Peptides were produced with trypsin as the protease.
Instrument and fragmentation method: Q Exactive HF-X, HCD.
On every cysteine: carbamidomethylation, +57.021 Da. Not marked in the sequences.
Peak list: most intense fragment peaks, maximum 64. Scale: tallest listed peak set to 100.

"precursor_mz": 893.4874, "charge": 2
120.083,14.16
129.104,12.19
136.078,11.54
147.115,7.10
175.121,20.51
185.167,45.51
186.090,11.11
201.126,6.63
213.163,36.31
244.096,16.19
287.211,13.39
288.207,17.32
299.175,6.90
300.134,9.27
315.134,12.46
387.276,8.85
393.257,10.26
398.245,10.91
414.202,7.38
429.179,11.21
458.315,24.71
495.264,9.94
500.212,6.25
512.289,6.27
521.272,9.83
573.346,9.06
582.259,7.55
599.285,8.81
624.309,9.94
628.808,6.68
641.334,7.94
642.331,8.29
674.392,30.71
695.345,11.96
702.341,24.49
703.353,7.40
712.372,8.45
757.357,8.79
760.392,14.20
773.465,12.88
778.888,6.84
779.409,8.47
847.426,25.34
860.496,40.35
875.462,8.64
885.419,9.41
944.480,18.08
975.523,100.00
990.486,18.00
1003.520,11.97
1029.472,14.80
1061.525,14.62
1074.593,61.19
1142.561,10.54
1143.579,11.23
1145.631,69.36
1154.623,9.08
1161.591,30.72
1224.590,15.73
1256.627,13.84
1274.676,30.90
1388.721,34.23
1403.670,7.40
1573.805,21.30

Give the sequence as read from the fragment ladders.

A neutral mass of 1784.960 Da follows from the precursor at m/z 893.4874 with charge 2+.

y ladder, starting at 19.018 for water plus a proton, read from the C-terminus:
y1 175.121: +156.103 = R
y2 288.207: +113.086 = L/I
y3 387.276: +99.069 = V
y4 458.315: +71.039 = A
y5 573.346: +115.031 = D
y6 674.392: +101.046 = T
y7 773.465: +99.073 = V
y8 860.496: +87.031 = S
y9 975.523: +115.027 = D
y10 1074.593: +99.070 = V
y11 1145.631: +71.038 = A
y12 1274.676: +129.045 = E
y13 1388.721: +114.045 = N
y15 1573.805: +185.084 = a gap, perhaps A + N, or G + Q
Spacing between the final y ion and MH+: 212.16 = a gap, perhaps L/I + V

b ions read from the N-terminal end; the starting point is a proton (1.007):
b2 213.163: +212.156 = a gap, perhaps L/I + V
b4 398.245: +185.082 = a gap, perhaps A + N, or G + Q
b5 512.289: +114.044 = N
b6 641.334: +129.045 = E
b7 712.372: +71.038 = A

Putting the steps together: <212.156><185.082>NEAVDSVTDAVLR. This is not a full sequence. I and L are not distinguished.

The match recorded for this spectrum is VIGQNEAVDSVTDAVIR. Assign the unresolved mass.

The gap of 212.156 is VI, calculated 212.152.
The gap of 185.082 is GQ, calculated 185.080.
The peptide's calculated mass is 1784.927 Da.

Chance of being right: 99%
Assigned peaks: y9 at 975.52, y11 at 1145.63, y10 at 1074.59, a2 at 185.17, y8 at 860.50, b2 at 213.16, y13 at 1388.72, y12 at 1274.68, y6 at 674.39, y4 at 458.32, y15 at 1573.81, y1 at 175.12, y2 at 288.21, internal NE at 244.10, y7 at 773.47, internal NEA at 315.13, b7-NH3 at 695.35, internal GQNE at 429.18, internal GQ at 186.09, b4 at 398.25, b5-NH3 at 495.26, b6-NH3 at 624.31, internal GQN at 300.13, y5 at 573.35, y3 at 387.28, b7 at 712.37, b6 at 641.33, internal NEAV at 414.20, internal IGQ at 299.18, y15-NH3++ at 778.89, internal VT at 201.13, b5 at 512.29
Probable co-eluting peptide: RNEELDQSGINFIGTGVSGGEEGALK (3+, m/z 893.12): y1 at 147.12, b5 at 642.33, b6 at 757.36, y8 at 760.39, y9 at 847.43, b7 at 885.42, y11 at 1003.52, b9 at 1029.47, b10 at 1142.56, y13 at 1161.59, b12 at 1403.67